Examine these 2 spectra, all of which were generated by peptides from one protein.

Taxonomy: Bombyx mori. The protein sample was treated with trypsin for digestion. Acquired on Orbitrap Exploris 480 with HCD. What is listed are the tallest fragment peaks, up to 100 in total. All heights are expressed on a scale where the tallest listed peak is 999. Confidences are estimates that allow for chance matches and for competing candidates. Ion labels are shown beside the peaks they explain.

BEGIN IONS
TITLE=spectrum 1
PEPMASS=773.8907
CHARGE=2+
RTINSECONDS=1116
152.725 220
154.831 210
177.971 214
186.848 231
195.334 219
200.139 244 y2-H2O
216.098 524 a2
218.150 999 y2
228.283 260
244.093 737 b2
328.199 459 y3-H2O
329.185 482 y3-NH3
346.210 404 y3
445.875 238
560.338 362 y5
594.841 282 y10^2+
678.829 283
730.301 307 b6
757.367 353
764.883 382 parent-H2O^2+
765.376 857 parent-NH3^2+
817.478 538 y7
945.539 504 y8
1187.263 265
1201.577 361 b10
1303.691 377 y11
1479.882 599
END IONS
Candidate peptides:
1) NEDDKQKETIQAK (almost certain)

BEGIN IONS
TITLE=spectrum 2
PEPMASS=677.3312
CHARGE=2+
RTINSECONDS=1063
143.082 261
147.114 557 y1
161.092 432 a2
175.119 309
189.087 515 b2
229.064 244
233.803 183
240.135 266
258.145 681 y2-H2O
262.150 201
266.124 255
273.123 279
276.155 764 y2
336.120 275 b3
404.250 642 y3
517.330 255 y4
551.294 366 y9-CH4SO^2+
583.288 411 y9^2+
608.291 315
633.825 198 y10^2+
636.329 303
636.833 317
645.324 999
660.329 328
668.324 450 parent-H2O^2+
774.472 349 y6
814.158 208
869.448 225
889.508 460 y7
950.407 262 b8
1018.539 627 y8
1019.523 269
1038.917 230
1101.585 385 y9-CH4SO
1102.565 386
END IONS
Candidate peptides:
1) STM(ox)EDEKLKEK (almost certain)

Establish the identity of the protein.
Heat shock 70 kDa protein cognate 4 (BmHSC70-4, Q8N0P2).

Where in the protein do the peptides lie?
NEDDKQKETIQAK (527-539), STMEDEKLKEK (551-561).

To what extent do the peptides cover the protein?
4% coverage, from 24 of 649 residues.